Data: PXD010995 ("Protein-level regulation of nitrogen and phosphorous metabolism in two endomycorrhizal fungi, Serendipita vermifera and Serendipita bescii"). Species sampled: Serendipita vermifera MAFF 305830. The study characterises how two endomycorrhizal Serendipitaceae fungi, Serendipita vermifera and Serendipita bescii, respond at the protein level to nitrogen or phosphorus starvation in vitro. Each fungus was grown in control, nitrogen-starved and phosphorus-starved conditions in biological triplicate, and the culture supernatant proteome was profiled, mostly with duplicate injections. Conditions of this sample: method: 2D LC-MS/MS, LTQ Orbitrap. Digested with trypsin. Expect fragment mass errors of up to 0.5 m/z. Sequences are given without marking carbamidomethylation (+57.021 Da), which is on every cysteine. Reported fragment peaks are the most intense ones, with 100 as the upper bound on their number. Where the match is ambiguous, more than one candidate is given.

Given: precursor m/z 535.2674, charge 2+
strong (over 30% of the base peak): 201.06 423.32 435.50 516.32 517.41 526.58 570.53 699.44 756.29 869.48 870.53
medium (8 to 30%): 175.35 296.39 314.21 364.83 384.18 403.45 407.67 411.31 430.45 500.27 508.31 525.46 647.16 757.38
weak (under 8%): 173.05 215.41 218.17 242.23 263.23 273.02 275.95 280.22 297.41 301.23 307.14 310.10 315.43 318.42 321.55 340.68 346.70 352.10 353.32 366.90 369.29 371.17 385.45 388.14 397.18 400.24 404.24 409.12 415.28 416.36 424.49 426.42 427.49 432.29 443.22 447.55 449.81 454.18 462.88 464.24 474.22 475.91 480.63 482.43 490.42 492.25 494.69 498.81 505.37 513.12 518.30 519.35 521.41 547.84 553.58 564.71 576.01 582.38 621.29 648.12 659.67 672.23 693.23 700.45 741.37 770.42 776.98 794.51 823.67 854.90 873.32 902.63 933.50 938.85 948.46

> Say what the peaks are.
{"175.35": "y1+", "423.32": "y3+", "570.53": "y4+", "699.44": "y5+", "756.29": "y6+", "869.48": "y7+", "435.50": "y7++", "201.06": "b2+", "314.21": "b3+", "371.17": "b4+", "500.27": "b5+", "647.16": "b6+", "794.51": "b7+", "296.39": "b3-H2O+", "353.32": "b4-H2O+", "173.05": "a2+", "526.58": "prec-H2O++", "424.49": "y3+ 13C", "648.12": "b6+ 13C", "700.45": "y5+ 13C", "757.38": "y6+ 13C", "870.53": "y7+ 13C"}

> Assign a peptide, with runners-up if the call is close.
AELGEFFTR, 99%

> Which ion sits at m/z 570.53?
The peak at m/z 570.53 is assigned to y4+, which represents the last 4 residues (FFTR), charge 1+.

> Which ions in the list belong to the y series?
y1, y3, y4, y5, y6 and y7.

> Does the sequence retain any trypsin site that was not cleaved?
Missed sites: 0.

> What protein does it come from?
40S ribosomal protein S3 (M408DRAFT_57118, A0A0C3AHJ7), residues 19 to 27.